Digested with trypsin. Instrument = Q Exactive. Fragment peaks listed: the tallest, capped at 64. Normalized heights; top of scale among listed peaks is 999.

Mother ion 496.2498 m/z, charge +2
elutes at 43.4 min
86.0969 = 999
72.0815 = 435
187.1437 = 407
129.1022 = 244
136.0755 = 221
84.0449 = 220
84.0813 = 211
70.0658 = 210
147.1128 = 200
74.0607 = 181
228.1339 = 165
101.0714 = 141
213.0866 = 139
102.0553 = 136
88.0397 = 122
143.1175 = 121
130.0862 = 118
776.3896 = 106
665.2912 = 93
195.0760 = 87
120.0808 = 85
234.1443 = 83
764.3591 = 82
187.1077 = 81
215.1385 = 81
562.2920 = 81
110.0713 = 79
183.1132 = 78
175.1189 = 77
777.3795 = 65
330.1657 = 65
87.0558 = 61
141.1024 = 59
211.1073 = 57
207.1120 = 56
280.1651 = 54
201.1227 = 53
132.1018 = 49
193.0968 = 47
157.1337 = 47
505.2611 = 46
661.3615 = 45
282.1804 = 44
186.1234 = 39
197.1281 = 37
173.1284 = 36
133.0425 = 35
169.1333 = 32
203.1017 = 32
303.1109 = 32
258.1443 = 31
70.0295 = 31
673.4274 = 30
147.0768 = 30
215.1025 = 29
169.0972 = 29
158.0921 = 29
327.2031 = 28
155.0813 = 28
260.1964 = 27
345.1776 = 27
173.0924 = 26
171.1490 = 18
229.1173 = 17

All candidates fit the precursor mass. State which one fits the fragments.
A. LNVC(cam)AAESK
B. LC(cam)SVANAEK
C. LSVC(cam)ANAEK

Candidate A. Number of matched b and y ions: 7 for A, 1 for B and 2 for C.

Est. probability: 0.99
Fragment annotation: y1 147.1128; y2 234.1443; y5 505.2611; y6 665.2912; y7 764.3591; b2 228.1339; b3 327.2031; y1-H2O 129.1022; y1-NH3 130.0862; y3-H2O 345.1776; b2-NH3 211.1073; internal-C(cam)AA 303.1109; Imm-V 72.0815; Imm-E-H2O 84.0449; Imm-K-NH3 84.0813; Imm-L/I 86.0969; Imm-N 87.0558; Imm-E 102.0553; Imm-C(cam) 133.0425